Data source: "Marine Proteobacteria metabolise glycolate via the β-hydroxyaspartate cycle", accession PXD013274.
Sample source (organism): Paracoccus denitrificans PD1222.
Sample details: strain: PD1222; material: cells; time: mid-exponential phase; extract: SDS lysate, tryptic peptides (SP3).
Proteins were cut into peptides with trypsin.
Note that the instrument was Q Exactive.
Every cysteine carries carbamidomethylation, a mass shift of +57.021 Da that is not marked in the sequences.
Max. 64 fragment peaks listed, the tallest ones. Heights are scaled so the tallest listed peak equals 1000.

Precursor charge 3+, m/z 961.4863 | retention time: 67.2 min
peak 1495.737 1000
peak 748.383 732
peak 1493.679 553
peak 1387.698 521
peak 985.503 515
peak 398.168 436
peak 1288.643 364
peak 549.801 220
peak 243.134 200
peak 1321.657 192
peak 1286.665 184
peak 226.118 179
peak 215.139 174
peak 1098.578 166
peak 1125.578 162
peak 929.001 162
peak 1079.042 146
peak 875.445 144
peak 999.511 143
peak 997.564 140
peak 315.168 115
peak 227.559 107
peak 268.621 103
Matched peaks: 985.503 [y8] | 1098.578 [y9 +I] | 549.801 [y9++] | 1495.737 [y14] | 748.383 [y14++] | 243.134 [b2 +LE] | 1125.578 [b10] | 1288.643 [b11 +Y] | 1387.698 [b12 +V] | 215.139 [a2] | 226.118 [internal PAG] | 398.168 [internal PAGGD]
Proposed peptide: LENGVTIHNFYVPAGGDIPDREQNVK - 60%
Precursor neutral mass: 2881.437 Da